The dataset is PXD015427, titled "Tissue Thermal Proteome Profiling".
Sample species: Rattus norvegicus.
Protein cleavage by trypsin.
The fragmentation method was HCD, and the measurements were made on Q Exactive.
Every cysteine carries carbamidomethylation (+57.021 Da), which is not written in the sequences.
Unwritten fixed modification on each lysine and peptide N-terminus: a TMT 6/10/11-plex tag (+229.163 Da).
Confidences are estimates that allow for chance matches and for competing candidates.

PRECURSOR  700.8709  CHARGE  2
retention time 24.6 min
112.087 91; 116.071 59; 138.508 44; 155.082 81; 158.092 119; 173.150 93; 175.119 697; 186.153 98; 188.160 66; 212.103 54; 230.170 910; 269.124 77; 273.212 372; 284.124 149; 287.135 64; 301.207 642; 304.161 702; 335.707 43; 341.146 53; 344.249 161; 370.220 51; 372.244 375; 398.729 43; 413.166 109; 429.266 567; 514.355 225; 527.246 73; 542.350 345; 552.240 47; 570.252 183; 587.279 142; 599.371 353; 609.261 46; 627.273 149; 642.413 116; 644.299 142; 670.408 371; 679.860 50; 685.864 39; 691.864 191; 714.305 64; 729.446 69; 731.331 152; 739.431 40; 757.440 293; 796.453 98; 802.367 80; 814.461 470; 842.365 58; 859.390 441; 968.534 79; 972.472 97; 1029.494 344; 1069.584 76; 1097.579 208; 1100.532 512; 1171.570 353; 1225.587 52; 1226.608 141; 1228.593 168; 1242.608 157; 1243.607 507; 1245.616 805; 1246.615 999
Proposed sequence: AAGIGASGPGEER
Estimated confidence: firm
Modified residues: only the fixed ones
Formula: C55[13C]4H98N17[15N]O21
Calculated mass: 1399.7258 Da
Precursor mass error: +1.0 ppm
Matched intensity: 72%
Cleavages seen: 11 of 12
Protein match: Myosin light chain kinase, smooth muscle (Mylk, D3ZFU9)
Taxon: Rattus norvegicus
Peaks accounted for:
* 112.087 = R-NH3 immonium
* 155.082 = GP internal
* 158.092 = y1-NH3
* 175.119 = y1
* 212.103 = GPG internal
* 230.170 = intact tag
* 273.212 = a1
* 284.124 = PGE internal
* 287.135 = y2-NH3
* 301.207 = b1
* 304.161 = y2
* 341.146 = GPGE internal
* 344.249 = a2
* 372.244 = b2
* 413.166 = PGEE internal
* 429.266 = b3
* 514.355 = a4
* 542.350 = b4
* 570.252 = y5-NH3
* 587.279 = y5
* 599.371 = b5
* 627.273 = y6-NH3
* 642.413 = a6
* 644.299 = y6
* 670.408 = b6
* 691.864 = p-H2O++
* 714.305 = y7-NH3
* 729.446 = a7
* 731.331 = y7
* 739.431 = b7-H2O
* 757.440 = b7
* 796.453 = b8-H2O
* 802.367 = y8
* 814.461 = b8
* 842.365 = y9-NH3
* 859.390 = y9
* 968.534 = b10
* 972.472 = y10
* 1029.494 = y11
* 1069.584 = a11
* 1097.579 = b11
* 1100.532 = y12